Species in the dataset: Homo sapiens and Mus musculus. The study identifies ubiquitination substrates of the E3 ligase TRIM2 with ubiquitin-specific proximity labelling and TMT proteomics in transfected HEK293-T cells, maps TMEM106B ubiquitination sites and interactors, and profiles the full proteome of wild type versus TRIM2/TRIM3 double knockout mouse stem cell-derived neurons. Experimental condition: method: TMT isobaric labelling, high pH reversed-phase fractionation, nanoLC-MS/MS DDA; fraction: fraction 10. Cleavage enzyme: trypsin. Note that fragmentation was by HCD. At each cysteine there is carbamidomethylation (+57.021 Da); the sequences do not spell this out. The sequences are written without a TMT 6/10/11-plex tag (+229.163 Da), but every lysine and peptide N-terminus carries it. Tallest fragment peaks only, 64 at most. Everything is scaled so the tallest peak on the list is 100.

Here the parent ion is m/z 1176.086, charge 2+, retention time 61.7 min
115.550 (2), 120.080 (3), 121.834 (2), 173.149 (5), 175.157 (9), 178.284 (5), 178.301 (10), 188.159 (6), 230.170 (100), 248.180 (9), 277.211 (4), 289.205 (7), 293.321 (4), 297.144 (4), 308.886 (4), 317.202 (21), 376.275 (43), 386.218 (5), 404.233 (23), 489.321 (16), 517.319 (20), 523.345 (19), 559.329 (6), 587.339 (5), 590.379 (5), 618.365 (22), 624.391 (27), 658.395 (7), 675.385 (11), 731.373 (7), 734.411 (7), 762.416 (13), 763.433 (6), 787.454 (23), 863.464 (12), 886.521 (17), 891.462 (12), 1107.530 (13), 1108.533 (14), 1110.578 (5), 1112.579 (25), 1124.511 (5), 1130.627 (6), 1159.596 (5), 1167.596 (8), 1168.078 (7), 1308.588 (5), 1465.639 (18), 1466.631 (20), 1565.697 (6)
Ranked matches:
  SSLTGSETDNEDVYTFK (confidence 99%)
PTMs: only the fixed ones
Formula: C96[13C]8H161N21[15N]2O38
Monoisotopic mass: 2350.1582 Da
Explained intensity: 75%
Source protein: GRB2-associated-binding protein 2 (Gab2, Q9Z1S8)
Residues: 277-293
Order not shown by the fragments: T8-D9, N10-D12
Ions assigned:
y1 376.275
y2 523.345
y3 624.391
y4 787.454
y5 886.521
b1 317.202
b2 404.233
b3 517.319
b4 618.365
b5 675.385
b6 762.416
b7 891.462
b9 1107.530
b12 1465.639
y7-H2O 1112.579
a1 289.205
a3 489.321
a7 863.464
F immonium 120.080
cleaved tag 230.170
b9 isotope 1108.533
b12 isotope 1466.631